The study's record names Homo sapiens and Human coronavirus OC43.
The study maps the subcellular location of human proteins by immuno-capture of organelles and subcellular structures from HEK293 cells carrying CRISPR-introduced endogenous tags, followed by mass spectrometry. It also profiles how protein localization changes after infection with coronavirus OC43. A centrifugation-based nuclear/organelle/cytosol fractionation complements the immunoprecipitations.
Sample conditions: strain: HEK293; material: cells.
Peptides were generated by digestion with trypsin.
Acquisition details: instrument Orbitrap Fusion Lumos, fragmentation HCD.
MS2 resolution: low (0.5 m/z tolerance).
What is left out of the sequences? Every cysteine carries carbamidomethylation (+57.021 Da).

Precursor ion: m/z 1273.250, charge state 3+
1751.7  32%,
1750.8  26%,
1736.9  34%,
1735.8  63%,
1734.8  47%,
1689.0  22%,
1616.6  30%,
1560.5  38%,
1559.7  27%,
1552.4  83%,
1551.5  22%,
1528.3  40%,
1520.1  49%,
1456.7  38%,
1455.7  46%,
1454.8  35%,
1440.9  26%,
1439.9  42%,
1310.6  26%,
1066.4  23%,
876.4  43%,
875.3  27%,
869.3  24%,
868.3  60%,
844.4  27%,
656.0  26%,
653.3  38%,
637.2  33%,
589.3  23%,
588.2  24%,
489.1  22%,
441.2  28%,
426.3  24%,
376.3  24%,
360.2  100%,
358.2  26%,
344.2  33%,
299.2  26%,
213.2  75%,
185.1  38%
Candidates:
#1 VLM[Oxidation]VEEPSMNLEWLYGCPPPYHTFEEPVYM[Oxidation]K [35%]
#2 VLM[Oxidation]VEEPSM[Oxidation]NLEWLYGCPPPYHTFEEPVYMK [20%]
Precursor neutral mass: 3816.728 Da
What each peak is, assuming the first:
1751.7  32% [y14 13C],
1750.8  26% [y14],
1736.9  34% [?],
1735.8  63% [?],
1734.8  47% [?],
1689.0  22% [?],
1616.6  30% [?],
1560.5  38% [?],
1559.7  27% [?],
1552.4  83% [?],
1551.5  22% [y25++],
1528.3  40% [?],
1520.1  49% [?],
1456.7  38% [?],
1455.7  46% [?],
1454.8  35% [?],
1440.9  26% [?],
1439.9  42% [?],
1310.6  26% [?],
1066.4  23% [y17++],
876.4  43% [?],
875.3  27% [?],
869.3  24% [?],
868.3  60% [?],
844.4  27% [b14++],
656.0  26% [?],
653.3  38% [y5],
637.2  33% [?],
589.3  23% [?],
588.2  24% [b5],
489.1  22% [?],
441.2  28% [b4-H2O],
426.3  24% [?],
376.3  24% [?],
360.2  100% [b3],
358.2  26% [?],
344.2  33% [?],
299.2  26% [?],
213.2  75% [b2],
185.1  38% [a2]